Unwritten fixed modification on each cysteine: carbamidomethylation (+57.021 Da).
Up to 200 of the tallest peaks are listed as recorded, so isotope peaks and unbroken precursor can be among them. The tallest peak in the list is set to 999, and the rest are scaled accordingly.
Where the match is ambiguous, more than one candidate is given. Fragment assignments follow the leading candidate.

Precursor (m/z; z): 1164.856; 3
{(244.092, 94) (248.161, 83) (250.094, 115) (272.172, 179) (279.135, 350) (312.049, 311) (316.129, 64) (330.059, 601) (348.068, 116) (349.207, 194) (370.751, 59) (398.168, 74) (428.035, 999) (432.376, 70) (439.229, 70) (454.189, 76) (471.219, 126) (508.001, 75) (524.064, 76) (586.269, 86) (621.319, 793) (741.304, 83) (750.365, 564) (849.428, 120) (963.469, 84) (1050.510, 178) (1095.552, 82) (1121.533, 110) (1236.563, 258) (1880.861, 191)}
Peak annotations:
y(2): 248.161
y(3): 349.207
y(6): 621.319
y(7): 750.365
y(8): 849.428
y(9): 963.469
y(10): 1050.510
y(11): 1121.533
y(12): 1236.563
b(4)-H2O: 398.168
b(7)-NH3: 741.304
b(10)-NH3: 1095.552
internal DQ: 244.092
internal WE: 316.129
internal QIND: 471.219
Best hit: GETQINDQLIGYGQWEYNM[Oxidation]DASNVEGSQTTK, probability 90%
Modified residues: oxidation on M19
Calculated monoisotopic mass: 3491.5423 Da
Intensity explained: 46%
Cleavages seen: 9 of 30
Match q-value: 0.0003

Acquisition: Proteins were subjected to digestion with trypsin.